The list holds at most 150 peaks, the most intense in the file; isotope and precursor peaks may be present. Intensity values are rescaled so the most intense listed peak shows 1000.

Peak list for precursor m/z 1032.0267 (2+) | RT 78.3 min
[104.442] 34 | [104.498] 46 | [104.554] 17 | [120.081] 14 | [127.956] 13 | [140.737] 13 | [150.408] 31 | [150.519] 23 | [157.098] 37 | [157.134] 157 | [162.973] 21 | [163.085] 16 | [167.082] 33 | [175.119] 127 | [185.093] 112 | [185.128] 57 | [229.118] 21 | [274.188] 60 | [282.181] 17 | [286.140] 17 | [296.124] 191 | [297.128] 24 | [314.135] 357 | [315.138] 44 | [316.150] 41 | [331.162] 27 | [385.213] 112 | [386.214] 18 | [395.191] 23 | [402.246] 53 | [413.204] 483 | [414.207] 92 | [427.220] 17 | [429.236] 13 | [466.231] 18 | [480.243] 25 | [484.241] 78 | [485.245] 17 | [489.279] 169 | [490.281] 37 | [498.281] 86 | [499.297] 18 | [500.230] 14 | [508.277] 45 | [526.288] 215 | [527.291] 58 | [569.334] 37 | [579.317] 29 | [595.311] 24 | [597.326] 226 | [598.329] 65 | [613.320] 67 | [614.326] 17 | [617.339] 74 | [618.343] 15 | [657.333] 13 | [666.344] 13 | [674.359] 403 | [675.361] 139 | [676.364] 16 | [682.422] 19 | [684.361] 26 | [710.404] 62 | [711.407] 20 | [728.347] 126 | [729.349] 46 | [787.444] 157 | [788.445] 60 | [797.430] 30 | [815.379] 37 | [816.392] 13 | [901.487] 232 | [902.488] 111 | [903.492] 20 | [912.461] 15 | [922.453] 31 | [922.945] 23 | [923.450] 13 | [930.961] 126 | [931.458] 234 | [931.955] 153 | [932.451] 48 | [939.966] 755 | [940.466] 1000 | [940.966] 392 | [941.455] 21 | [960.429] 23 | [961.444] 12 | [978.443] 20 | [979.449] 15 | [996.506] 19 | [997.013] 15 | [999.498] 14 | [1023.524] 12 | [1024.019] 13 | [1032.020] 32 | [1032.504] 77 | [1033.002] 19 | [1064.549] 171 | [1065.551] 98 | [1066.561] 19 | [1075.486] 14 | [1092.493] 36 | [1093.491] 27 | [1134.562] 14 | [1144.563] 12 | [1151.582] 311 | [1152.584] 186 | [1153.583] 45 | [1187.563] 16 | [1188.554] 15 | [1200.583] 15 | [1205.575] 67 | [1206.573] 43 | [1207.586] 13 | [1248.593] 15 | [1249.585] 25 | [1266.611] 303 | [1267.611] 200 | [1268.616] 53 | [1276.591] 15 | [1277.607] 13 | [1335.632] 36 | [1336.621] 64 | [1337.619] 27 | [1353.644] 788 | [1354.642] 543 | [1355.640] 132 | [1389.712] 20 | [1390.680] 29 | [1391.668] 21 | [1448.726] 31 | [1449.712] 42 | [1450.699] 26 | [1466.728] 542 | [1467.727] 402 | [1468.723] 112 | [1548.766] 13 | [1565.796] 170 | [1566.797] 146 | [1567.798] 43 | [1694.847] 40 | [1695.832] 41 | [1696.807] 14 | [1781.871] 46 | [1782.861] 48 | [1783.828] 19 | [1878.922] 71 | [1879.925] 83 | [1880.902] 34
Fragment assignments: 175.119 y1, 274.188 y2, 402.246 y3, 489.279 y4, 617.339 y5, 674.359 y6, 787.444 y7, 901.487 y8, 1064.549 y9, 1151.582 y10, 1266.611 y11, 1353.644 y12, 1466.728 y13, 1565.796 y14, 1694.847 y15, 1781.871 y16, 1878.922 y17, 939.966 y17++, 996.506 y18++, 185.128 b2, 282.181 b3, 597.326 b6, 710.404 b7, 912.461 b9, 999.498 b10, 657.333 y6-NH3, 1134.562 y10-NH3, 1248.593 y11-H2O, 1249.585 y11-NH3, 1335.632 y12-H2O, 1336.621 y12-NH3, 1448.726 y13-H2O, 1449.712 y13-NH3, 1548.766 y14-NH3, 930.961 y17-H2O++, 931.458 y17-NH3++, 480.243 b5-H2O, 579.317 b6-H2O, 1144.563 b11-H2O, 157.134 a2, 569.334 a6, 1032.020 precursor++, 157.098 internal-PS-CO, 167.082 internal-PS-H2O, 185.093 internal-PS, 229.118 internal-EV, 296.124 internal-PSE-H2O, 314.135 internal-PSE, 316.150 internal-SEV, 413.204 internal-PSEV, 427.220 internal-IPSE, 429.236 internal-SEVL, 526.288 internal-PSEVL, 613.320 internal-PSEVLS, 297.128 internal-PSE-H2O iso1, 315.138 internal-PSE iso1, 414.207 internal-PSEV iso1, 490.281 y4 iso1, 527.291 internal-PSEVL iso1, 598.329 b6 iso1, 614.326 internal-PSEVLS iso1, 618.343 y5 iso1, 675.361 y6 iso1, 676.364 y6 iso2, 711.407 b7 iso1, 788.445 y7 iso1, 902.488 y8 iso1, 903.492 y8 iso2, 931.955 y17-NH3++ iso1, 932.451 y17-NH3++ iso2, 940.466 y17++ iso1, 940.966 y17++ iso2, 997.013 y18++ iso1, 1065.551 y9 iso1, 1066.561 y9 iso2, 1152.584 y10 iso1, 1153.583 y10 iso2, 1267.611 y11 iso1, 1268.616 y11 iso2, 1337.619 y12-NH3 iso1, 1354.642 y12 iso1, 1355.640 y12 iso2, 1467.727 y13 iso1, 1468.723 y13 iso2, 1566.797 y14 iso1, 1567.798 y14 iso2, 1782.861 y16 iso1, 1879.925 y17 iso1
Rank 1: AIPSEVLSN(+0.98)SYNLGQSQVR
Estimated probability: 99%
Other candidates: nothing close
Elemental formula: C88H143N25O32 | Mass error: +2.8 ppm | Intensity explained: 87% | Bond coverage: 18 of 18 | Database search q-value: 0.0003 | Residues whose order the peaks leave open: none

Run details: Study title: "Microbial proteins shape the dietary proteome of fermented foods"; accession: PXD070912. Experimental condition: material: tempeh; extract: SDS lysate, S-Trap tryptic peptides. Protease for the digest: trypsin. The instrument in this experiment was Orbitrap Exploris 480; ions were fragmented by HCD.